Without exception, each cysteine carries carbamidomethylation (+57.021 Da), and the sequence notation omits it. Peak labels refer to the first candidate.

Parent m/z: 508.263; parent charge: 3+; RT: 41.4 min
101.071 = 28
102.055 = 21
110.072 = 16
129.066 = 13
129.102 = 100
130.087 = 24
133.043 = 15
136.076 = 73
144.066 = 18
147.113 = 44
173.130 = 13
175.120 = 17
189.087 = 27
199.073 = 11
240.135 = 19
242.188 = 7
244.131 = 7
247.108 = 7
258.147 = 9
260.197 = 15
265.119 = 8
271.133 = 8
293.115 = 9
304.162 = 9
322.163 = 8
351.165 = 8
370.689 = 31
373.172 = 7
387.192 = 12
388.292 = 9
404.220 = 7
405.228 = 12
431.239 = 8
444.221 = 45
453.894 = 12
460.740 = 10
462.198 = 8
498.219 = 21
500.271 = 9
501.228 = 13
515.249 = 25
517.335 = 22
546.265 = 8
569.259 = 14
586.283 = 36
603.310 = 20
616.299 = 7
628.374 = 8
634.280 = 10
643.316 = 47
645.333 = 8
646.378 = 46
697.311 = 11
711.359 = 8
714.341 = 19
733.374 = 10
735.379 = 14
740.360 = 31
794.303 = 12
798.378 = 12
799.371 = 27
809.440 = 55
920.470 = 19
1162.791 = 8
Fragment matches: 129.10 = y1-H2O; 136.08 = imm(Y); 809.44 = y6; 646.38 = y5; 147.11 = y1; 586.28 = b5; 101.07 = imm(Q); 515.25 = b4; 130.09 = y1-NH3; 517.34 = y4; 102.06 = imm(E); 498.22 = b4-NH3; 920.47 = y7-NH3; 714.34 = b6; 240.14 = b2-H2O; 260.20 = y2; 569.26 = b5-NH3; 405.23 = y6^2; 697.31 = b6-NH3; 460.74 = y7-NH3^2; 388.29 = y3; 500.27 = int EEKL; 258.15 = b2; 293.12 = int YE; 265.12 = int YE-CO; 242.19 = y2-H2O
Sequence: KEEQAQYEEKLK (very high)
Modified residues: none; Elemental formula: C66H107N17O24; Monoisotopic mass: 1521.7675 Da; Intensity explained: 55%; Backbone bonds with an ion: 9 of 11; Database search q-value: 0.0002; Observed mass: 1521.767 Da

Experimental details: Derived from Saccharomyces cerevisiae. Sample conditions: material: mitochondria. Protein cleavage by trypsin. Mass spectrometer: Orbitrap Exploris 480.